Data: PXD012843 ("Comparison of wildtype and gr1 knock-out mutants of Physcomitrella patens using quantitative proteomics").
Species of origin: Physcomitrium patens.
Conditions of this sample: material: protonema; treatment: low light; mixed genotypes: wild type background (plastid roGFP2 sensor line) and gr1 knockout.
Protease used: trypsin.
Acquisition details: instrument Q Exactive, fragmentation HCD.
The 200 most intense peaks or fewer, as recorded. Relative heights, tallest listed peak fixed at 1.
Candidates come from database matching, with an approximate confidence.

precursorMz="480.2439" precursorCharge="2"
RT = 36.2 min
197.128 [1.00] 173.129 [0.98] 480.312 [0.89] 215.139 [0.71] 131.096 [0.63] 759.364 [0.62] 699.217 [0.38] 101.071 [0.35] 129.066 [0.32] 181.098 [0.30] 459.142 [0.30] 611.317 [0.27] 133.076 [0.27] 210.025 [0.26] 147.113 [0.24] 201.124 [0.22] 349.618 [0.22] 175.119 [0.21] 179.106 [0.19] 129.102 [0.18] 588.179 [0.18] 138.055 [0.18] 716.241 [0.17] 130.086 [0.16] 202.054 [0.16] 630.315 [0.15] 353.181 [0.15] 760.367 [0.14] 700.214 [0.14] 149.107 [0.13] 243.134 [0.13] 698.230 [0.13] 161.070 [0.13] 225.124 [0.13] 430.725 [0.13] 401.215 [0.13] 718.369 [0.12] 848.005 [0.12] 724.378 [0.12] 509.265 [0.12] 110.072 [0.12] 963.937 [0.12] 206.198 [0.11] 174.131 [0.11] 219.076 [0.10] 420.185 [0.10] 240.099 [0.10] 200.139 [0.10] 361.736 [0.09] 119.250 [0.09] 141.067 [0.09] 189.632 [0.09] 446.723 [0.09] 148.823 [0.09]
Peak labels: y1+ 175.119 | y3+ 401.215 | y6+ 759.364 | b2+ 201.124 | a2+ 173.129 | Q immonium 101.071 | a2+ isotope 174.131 | y6+ isotope 760.367
Peptide: SIEQTPER
Estimated probability: 85%
Alternatives: n/a
Modified residues: none | Mass error: +1.3 ppm | Intensity explained: 22% | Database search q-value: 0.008 | Protein match: Uncharacterized protein (LOC112273282, A0A2K1IUH4) | Location: 393-400 | Taxon: Physcomitrium patens | Precursor neutral mass: 958.473 Da